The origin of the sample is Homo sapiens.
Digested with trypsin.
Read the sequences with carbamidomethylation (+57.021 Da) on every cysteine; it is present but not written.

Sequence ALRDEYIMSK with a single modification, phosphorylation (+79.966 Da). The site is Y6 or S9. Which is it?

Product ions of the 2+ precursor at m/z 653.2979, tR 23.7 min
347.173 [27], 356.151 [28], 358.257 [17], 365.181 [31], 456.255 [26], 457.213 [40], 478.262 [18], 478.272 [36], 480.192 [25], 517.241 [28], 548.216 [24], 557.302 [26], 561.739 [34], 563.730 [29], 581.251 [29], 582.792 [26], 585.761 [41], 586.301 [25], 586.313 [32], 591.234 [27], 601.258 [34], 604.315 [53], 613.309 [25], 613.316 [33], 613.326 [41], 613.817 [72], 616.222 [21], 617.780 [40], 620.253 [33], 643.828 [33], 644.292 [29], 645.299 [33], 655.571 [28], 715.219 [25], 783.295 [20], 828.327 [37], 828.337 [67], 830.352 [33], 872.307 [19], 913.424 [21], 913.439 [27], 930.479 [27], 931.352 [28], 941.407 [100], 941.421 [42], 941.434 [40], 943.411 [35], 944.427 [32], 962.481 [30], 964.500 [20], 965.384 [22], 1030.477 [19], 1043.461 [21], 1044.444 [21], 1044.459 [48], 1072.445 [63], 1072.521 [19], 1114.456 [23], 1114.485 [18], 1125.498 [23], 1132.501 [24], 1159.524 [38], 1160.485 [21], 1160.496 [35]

The modified residue is Y6: ALRDEY[+79.9663]IMSK. Localization to Y6 is in line with b6 at 828.327, b7 at 941.407 and b8 at 1072.445; localization to S9 is not.

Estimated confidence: 0.99
What each peak is: 347.17 y3-H2O; 365.18 y3; 456.26 b4; 478.27 y4; 604.32 p-H3PO4^2; 617.78 y9^2; 644.29 p-H2O^2; 828.33 b6; 941.41 b7; 965.38 y7; 1044.46 a8; 1072.45 b8